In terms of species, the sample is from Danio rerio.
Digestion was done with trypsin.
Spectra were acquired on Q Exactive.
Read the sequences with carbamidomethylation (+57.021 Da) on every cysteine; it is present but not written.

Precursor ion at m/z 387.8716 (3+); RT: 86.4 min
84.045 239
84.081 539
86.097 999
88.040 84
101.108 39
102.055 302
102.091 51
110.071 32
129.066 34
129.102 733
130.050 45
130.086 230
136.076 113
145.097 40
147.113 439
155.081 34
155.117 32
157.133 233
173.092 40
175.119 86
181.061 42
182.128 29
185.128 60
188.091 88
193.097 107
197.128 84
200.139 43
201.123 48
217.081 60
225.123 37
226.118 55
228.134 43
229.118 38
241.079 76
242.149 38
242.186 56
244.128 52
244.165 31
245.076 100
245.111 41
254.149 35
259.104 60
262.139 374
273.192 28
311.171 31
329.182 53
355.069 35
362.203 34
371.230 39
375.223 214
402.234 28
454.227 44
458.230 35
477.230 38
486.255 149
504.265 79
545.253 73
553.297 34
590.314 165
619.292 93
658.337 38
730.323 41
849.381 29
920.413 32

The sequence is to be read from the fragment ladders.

Precursor neutral mass is 1160.593 Da (m/z 387.8716, charge state 3+).

With water plus a proton (19.018) as the starting point, the y ladder from the C-terminus reads:
y1 147.113: +128.095 = K
y2 262.139: +115.026 = D
y3 375.223: +113.084 = L/I
y4 504.265: +129.042 = E
y5 619.292: +115.027 = D
y7 849.381: +230.089 = a gap (could be E + T, or M + V, in either order)
y8 920.413: +71.032 = A
Spacing between the final y ion and MH+: 241.19 = a gap (could be K + L/I, in either order)

b ladder as read from the N-terminus, with a proton (1.007) as the base:
b2 242.186: +241.179 = a gap (could be K + L/I, in either order)
b? 658.337: +416.151 = an unread stretch

Combined: [gap 241.179]A[gap 230.089]DELDK. These steps give only the mass of each gap. Mass does not tell L from I, so L stands for either.

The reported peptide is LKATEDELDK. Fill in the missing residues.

- LK: calculated 241.179, observed 241.179
- TE: calculated 230.090, observed 230.089
Its calculated mass is 1160.592 Da, and the precursor gives 1160.593.

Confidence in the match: confident, 99%
Explained peaks: immonium E-H2O (84.05), immonium K-NH3 (84.08), immonium L/I (86.10), immonium D (88.04), immonium K (101.11), immonium E (102.06), y1-H2O (129.10), y1-NH3 (130.09), y1 (147.11), b2 (242.19), y2-H2O (244.13), y2-NH3 (245.11), y2 (262.14), y3 (375.22), y4-H2O (486.26), y4 (504.27), y5 (619.29), b6 (658.34), y6-H2O (730.32), y7 (849.38), y8 (920.41)